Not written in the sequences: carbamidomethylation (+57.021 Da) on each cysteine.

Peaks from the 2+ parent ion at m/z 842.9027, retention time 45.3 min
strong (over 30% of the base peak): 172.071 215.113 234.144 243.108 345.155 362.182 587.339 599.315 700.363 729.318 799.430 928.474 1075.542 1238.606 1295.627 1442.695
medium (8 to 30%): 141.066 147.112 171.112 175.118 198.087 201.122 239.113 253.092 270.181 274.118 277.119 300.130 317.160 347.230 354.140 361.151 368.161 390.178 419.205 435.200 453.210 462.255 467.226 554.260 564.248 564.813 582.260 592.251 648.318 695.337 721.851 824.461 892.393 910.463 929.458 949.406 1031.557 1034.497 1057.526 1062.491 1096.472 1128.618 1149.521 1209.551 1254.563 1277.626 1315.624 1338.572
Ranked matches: {"GGGAFGYFEVTHDISK": "very high, 99%"}
Modifications: none
Formula: C77H109N19O24
Calculated monoisotopic mass: 1683.7893 Da
Precursor mass error: +0.9 ppm
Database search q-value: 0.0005
Measured neutral mass: 1683.791 Da
Peak identities: y1 147.11, b3 172.07, int VT 201.12, a4 215.11, y2 234.14, int TH 239.11, b4 243.11, int HD 253.09, int FE 277.12, y3 347.23, int THD 354.14, a5 362.18, int FGY 368.16, b5 390.18, int VTHD 453.21, y4 462.26, int EVTH 467.23, b7-H2O 592.25, y5 599.32, y11²⁺ 648.32, y6 700.36, y12²⁺ 721.85, y7 799.43, y8-H2O 910.46, y8 928.47, y9-H2O 1057.53, y9 1075.54, y10 1238.61, y11-H2O 1277.63, y11 1295.63, b13 1338.57, y12 1442.70

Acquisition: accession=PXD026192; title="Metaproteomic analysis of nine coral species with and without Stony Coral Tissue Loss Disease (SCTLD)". Sample conditions: organism: Meandrina meandrites; material: coral nubbin (tissue with skeleton). Proteolytic enzyme: trypsin. Instrument used: Orbitrap Fusion Lumos.